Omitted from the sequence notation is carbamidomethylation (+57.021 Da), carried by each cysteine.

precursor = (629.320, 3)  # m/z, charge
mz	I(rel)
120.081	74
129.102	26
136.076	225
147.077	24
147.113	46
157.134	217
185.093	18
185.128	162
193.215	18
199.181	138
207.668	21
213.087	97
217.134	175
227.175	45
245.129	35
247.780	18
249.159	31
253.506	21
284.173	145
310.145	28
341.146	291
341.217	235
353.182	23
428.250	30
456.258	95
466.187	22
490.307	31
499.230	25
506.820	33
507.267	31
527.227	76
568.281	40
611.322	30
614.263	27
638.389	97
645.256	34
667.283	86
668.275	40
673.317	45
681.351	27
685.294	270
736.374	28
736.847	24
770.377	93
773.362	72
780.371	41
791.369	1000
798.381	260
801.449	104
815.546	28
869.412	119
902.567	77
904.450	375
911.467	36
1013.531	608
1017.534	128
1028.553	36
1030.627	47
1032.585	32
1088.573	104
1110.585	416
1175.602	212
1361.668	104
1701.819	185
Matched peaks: y1 +K (147.113) | y2 +H (284.173) | y4 +TA (456.258) | y7 +YGD (791.369) | y8 +L (904.450) | y9 +L (1017.534) | y10 +A (1088.573) | y11 +S (1175.602) | y12 +W (1361.668) | y12 2+ (681.351) | y15 +PDQ (1701.819) | b2 +IA (185.128) | b7 (798.381) | b8 +A (869.412) | y1-H2O (129.102) | y7-H2O (773.362) | y13-H2O 2+ (736.374) | b7-H2O (780.371) | a2 (157.134) | internal PD-CO (185.093) | internal LL-CO (199.181) | internal PD (213.087) | internal LL (227.175) | internal PDQ (341.146) | internal PDQW (527.227) | internal PDQWSA (685.294) | imm. Y (136.076)
Top hit: IAPDQWSALLYGDTAHK - very high, 99%
Explained intensity: 62%; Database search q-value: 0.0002; Neutral mass: 1884.938 Da; Order not shown by the fragments: I1-A2, P3-Q5, Y11-D13, T14-A15

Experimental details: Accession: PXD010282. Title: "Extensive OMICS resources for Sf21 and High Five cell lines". Species listed for the study: Spodoptera frugiperda and Trichoplusia ni. Peptides were produced with trypsin as the protease. Charge deconvolution was applied to those fragments whose charge was readable.